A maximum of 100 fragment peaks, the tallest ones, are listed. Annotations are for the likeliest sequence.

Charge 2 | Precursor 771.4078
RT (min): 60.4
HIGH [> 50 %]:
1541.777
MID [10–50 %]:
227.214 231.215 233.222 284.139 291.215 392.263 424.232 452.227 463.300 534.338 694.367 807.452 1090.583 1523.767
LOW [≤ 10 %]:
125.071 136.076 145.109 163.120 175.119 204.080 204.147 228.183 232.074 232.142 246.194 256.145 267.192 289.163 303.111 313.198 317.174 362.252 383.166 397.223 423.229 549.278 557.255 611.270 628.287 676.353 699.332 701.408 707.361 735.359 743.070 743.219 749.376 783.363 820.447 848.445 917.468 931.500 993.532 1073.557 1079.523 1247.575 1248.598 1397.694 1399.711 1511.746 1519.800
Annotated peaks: Y immonium = 136.076; tag ion = 145.109; internal C(cam)A-CO = 204.080; a1 = 204.147; internal C(cam)A = 232.074; b1 = 232.142; internal PW-CO = 256.145; internal PW = 284.139; b2 = 289.163; y1 = 291.215; internal C(cam)AA = 303.111; y2 = 392.263; internal PWI = 397.223; a3 = 424.232; b3 = 452.227; y3 = 463.300; y4 = 534.338; b4 = 549.278; internal PWIC(cam) = 557.255; y5-H2O = 676.353; y5 = 694.367; internal PWIC(cam)AA = 699.332; a5 = 707.361; b5 = 735.359; y6 = 807.452; a6 = 820.447; b6 = 848.445; y7 = 993.532; y8-NH3 = 1073.557; y8 = 1090.583
Candidate peptides: {"(itraq4)-SGYPWIC(cam)AATK(itraq4)": "99%"}
Modified residues: an iTRAQ 4-plex tag on the N-terminus, carbamidomethylation on C7 and an iTRAQ 4-plex tag on K11 | Theoretical neutral mass: 1540.7952 Da | Precursor error: +3.8 ppm | Share of listed intensity explained: 54% | Bond coverage: 10 of 10 | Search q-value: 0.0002 | Neutral mass: 1540.801 Da | Order not shown by the fragments: none

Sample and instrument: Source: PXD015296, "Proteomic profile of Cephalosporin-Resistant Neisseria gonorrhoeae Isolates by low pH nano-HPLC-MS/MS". Species of origin: Neisseria gonorrhoeae. Conditions of this sample: material: cells; medium: GC agar; time: 20 h growth; extract: whole-cell lysate, tryptic peptides; itraq channels: reference strain ATCC 49226 (114) and three cephalosporin-resistant clinical isolates (115, 116, 117). Digestion protease: trypsin. Instrument | Q Exactive.